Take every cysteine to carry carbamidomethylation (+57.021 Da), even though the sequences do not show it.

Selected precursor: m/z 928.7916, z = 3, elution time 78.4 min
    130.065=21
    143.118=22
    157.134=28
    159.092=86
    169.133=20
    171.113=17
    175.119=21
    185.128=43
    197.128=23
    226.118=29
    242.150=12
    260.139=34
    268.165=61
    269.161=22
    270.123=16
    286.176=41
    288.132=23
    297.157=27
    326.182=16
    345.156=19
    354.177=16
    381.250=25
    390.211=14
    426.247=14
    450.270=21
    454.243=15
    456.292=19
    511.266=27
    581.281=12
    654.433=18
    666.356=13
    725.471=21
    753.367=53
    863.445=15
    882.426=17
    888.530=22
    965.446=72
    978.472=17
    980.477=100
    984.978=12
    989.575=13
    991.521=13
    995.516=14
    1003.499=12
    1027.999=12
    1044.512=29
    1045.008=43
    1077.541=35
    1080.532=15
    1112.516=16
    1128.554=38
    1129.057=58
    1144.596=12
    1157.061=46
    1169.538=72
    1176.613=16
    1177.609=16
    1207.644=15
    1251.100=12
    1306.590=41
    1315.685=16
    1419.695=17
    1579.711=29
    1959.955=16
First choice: ALTWGPAGAPVALCLHGFPDTAYGWR (prob. 99%)
Modified residues: only the fixed ones | Elemental formula: C130H186N34O33S | Calculated monoisotopic mass: 2783.3642 Da | Error: -4.0 ppm | Bond coverage: 15 of 25
Ion assignments:
143.12: int VA-CO
157.13: a2
159.09: imm(W)
169.13: int PV-CO
171.11: int VA
175.12: y1
185.13: b2
197.13: int PV
226.12: int GPA
260.14: int TW-CO
268.17: b3-H2O
270.12: int TW-H2O
286.18: b3
288.13: int TW
297.16: int PAGA
345.16: int TWG
381.25: int PVAL
454.24: b4-H2O
511.27: b5-H2O
581.28: y4
753.37: y6
882.43: y15 2+
965.45: y8
980.48: y17 2+
1044.51: y19 2+
1045.01: y19 2+ isotope
1112.52: y9
1128.55: y21 2+
1129.06: y21 2+ isotope
1157.06: y22 2+
1169.54: y10
1306.59: y11
1579.71: y13
1959.96: y17
Apparently also in the isolation window: TSVWTVEPGHICPISMTYAVVPALR [z=3] - y4 456.29, y6 654.43, y7 725.47, y8 888.53, y9 989.58, y11 1207.64

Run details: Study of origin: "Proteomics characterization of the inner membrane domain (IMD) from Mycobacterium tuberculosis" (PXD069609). Sample source (organism): Mycobacterium tuberculosis TBR27. Conditions of this sample: material: inner membrane domain fraction; medium: Middlebrook 7H9 with OADC. Proteolytic enzyme: trypsin. The mass spectrometer was Q Exactive.